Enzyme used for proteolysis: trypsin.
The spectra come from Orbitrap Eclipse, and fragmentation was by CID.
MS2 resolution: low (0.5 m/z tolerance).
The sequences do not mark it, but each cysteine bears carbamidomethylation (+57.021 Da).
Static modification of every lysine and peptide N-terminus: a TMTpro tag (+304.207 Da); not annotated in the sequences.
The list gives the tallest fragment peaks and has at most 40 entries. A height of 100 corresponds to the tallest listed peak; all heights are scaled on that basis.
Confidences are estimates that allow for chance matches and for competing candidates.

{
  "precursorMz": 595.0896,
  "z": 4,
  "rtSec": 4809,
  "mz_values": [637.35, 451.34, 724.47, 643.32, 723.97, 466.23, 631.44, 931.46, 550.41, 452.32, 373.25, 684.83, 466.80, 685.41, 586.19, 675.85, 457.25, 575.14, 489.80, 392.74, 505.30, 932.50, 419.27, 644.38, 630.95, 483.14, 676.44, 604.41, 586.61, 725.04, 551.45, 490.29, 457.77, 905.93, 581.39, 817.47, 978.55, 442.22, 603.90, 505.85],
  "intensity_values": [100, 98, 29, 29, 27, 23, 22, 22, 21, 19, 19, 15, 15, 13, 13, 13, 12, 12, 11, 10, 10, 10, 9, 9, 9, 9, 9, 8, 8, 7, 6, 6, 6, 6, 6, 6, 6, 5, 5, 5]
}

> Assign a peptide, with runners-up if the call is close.
1. NPQTGEPINIPAGFSVK, near certain

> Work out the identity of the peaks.
637.35 -> y(3) | 451.34 -> y(1) | 723.97 -> y(11)++ | 931.46 -> b(6) | 550.41 -> y(2) | 452.32 -> y(1) iso1 | 684.83 -> b(10)++ | 675.85 -> b(10)-H2O++ or y(10)++ | 505.30 -> y(7)++ | 932.50 -> b(6) iso1 | 419.27 -> b(1) | 551.45 -> y(2) iso1 | 817.47 -> y(13)++